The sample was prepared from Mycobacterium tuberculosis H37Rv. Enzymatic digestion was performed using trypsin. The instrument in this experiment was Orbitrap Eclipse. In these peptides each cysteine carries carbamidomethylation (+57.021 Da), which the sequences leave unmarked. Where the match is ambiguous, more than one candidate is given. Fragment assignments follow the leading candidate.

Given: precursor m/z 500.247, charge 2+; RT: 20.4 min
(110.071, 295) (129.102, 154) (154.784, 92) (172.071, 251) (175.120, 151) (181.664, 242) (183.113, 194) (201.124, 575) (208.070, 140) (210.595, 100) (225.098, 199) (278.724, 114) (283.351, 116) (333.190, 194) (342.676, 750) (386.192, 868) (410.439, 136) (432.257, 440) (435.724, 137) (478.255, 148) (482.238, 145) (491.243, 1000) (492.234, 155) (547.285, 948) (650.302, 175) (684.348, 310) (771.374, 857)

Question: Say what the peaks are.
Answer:
| m/z | ion |
|---|---|
| 110.071 | Imm-H |
| 175.120 | y1 |
| 201.124 | a2 |
| 225.098 | int SH |
| 333.190 | y3 |
| 342.676 | y6^2+ |
| 386.192 | y7^2+ |
| 432.257 | y4 |
| 435.724 | y8^2+ |
| 491.243 | prec-H2O^2+ |
| 547.285 | y5 |
| 684.348 | y6 |
| 771.374 | y7 |

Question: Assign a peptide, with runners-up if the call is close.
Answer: EVSHDVTGR - very strong, 99%

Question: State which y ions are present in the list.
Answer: y1, y3, y4, y5, y6, y7 and y8.

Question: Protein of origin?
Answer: Pup--protein ligase (pafA, P9WNU7), residues 254 to 262.